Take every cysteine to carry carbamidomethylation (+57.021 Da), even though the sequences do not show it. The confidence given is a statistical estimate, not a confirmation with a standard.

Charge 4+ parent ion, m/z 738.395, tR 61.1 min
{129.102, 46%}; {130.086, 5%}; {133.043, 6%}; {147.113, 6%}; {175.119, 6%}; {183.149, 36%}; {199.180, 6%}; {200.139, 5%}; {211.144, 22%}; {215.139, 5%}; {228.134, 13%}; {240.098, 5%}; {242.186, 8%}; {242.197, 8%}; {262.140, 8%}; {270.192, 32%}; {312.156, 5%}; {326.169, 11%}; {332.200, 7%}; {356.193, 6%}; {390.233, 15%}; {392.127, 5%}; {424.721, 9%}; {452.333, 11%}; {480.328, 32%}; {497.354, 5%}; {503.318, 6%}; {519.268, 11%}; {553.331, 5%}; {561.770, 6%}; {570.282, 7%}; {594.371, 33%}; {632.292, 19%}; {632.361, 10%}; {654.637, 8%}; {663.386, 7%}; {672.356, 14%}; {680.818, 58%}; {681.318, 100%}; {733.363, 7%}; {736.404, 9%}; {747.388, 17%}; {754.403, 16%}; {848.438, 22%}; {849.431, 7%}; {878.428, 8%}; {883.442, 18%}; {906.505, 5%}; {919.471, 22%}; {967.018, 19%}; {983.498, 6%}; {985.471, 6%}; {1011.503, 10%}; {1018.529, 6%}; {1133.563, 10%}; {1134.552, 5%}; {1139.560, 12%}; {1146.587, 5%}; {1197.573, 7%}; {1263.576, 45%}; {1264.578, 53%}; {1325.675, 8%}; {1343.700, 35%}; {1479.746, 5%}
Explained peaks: 147.113 y(1), 262.140 y(2), 390.233 y(3), 503.318 y(4), 632.361 y(5), 747.388 y(6), 848.438 y(7), 424.721 y(7)²⁺, 919.471 y(8), 1133.563 y(10), 1343.700 y(12), 672.356 y(12)²⁺, 736.404 y(13)²⁺, 906.505 y(16)²⁺, 270.192 b(2), 480.328 b(4), 594.371 b(5), 754.403 b(6), 883.442 b(7), 1011.503 b(8), 1139.560 b(9), 570.282 b(9)²⁺, 967.018 b(16)²⁺, 129.102 y(1)-H2O, 130.086 y(1)-NH3, 175.119 b(3)-H2O²⁺, 561.770 b(9)-NH3²⁺, 242.197 a(2), 452.333 a(4), 183.149 internal IP-CO, 200.139 internal IN-CO, 211.144 internal IP, 228.134 internal IN, 242.186 internal LK, 326.169 internal PID, 356.193 internal QIN, 133.043 immonium C(cam)
What it could be:
#1 RIPINCEQQINLKPIDVATDEIKDK (confidence 0.99)
Formula: C127H216N36O42S
Theoretical neutral mass: 2949.5594 Da
Matched intensity: 57%
Backbone bonds with an ion: 19 of 24
Measured neutral mass: 2949.551 Da
Order not shown by the fragments: R1-I2, P3-I4, I10-L12, P14-I15

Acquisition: Sample origin: Homo sapiens. Conditions of this sample: clinical group: histologically normal; time: adult; material: B cells; extract: basic reversed-phase peptide fractionation; method: basic reversed-phase fractionation, LTQ Orbitrap Elite; fraction: 11. Enzyme: trypsin. Precursor fragmentation: HCD.